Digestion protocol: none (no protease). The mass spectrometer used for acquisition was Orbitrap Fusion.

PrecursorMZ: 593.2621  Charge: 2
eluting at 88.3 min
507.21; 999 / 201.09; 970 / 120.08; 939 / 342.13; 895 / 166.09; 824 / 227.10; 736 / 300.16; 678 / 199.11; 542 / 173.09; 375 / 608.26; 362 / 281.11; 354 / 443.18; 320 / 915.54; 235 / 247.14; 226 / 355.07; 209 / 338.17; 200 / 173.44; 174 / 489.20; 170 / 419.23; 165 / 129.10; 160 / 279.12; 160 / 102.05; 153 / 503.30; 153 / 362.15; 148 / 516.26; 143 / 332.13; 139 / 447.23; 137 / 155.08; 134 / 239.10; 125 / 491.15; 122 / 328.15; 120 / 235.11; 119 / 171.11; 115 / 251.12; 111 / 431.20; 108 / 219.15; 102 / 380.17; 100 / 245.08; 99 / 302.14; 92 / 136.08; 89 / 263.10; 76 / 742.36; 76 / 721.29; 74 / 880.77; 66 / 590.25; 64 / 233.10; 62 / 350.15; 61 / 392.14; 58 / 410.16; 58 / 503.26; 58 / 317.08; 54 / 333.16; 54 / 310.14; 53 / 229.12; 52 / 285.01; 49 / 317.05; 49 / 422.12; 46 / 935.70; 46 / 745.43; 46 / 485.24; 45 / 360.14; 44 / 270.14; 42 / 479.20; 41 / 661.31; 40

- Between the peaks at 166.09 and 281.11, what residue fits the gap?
  Observed difference: 115.02. Matching residue: aspartate (D). Residue mass: 115.03.

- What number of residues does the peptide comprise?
  10 residues in total.

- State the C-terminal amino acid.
  F, phenylalanine.

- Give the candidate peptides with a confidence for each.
  AEVFMTPEDF
Est. probability: 99%
Also possible: -

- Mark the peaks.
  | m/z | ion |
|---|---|
| 102.05 | immonium E |
| 120.08 | immonium F |
| 166.09 | y_1 |
| 171.11 | int TP-CO |
| 173.09 | a_2 |
| 199.11 | int TP |
| 201.09 | b_2 |
| 219.15 | int VF-CO |
| 227.10 | int PE |
| 229.12 | int EV |
| 233.10 | int MT |
| 245.08 | int ED |
| 247.14 | int VF |
| 251.12 | int FM-CO |
| 263.10 | y_2-H2O |
| 279.12 | int FM |
| 281.11 | y_2 |
| 300.16 | b_3 |
| 310.14 | int TPE-H2O |
| 328.15 | int TPE |
| 342.13 | int PED |
| 362.15 | int FMT-H2O |
| 380.17 | int FMT |
| 392.14 | y_3-H2O |
| 410.16 | y_3 |
| 419.23 | a_4 |
| 443.18 | int TPED |
| 447.23 | b_4 |
| 489.20 | y_4-H2O |
| 507.21 | y_4 |
| 590.25 | y_5-H2O |
| 608.26 | y_5 |
| 661.31 | b_6-H2O |
| 721.29 | y_6-H2O |

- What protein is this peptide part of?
  Calcium uptake protein 1, mitochondrial (MICU1, Q9BPX6), residues 143 to 152.

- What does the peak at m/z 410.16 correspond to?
  m/z 410.16 represents y_3, namely the last 3 residues (EDF), charge 1+.

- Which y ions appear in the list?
  y1, y2, y3, y4 and y5.